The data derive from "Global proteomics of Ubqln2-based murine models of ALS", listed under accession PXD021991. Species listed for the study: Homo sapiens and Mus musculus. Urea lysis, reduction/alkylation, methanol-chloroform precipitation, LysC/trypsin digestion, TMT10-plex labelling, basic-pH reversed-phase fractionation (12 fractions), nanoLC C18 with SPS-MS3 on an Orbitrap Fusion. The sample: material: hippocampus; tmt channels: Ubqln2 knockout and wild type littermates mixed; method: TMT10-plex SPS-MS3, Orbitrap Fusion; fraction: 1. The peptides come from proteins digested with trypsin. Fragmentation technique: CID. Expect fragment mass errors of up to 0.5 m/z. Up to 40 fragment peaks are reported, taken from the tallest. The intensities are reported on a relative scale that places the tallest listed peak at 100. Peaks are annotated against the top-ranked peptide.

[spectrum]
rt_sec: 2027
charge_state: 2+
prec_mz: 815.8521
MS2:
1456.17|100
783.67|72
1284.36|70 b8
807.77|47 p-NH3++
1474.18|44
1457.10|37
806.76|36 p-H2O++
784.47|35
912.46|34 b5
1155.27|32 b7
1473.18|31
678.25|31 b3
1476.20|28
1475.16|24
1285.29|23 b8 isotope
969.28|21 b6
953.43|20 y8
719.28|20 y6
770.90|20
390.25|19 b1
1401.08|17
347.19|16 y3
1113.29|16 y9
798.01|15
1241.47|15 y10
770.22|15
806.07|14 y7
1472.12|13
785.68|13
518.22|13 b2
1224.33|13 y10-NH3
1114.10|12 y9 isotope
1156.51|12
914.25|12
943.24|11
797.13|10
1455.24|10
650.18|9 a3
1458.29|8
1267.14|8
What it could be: {"(tmt)-C(cam)QC(cam)FSGWEGDR": "99%"}
Mods: a TMT 6/10/11-plex tag on the N-terminus, carbamidomethylation on C1 and carbamidomethylation on C3; Elemental formula: C65[13C]4H100N19[15N]O22S2; Theoretical neutral mass: 1629.6867 Da; Intensity explained: 46%; Bond coverage: 8 of 10; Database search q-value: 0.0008; Stretches of unproven order: G9-R11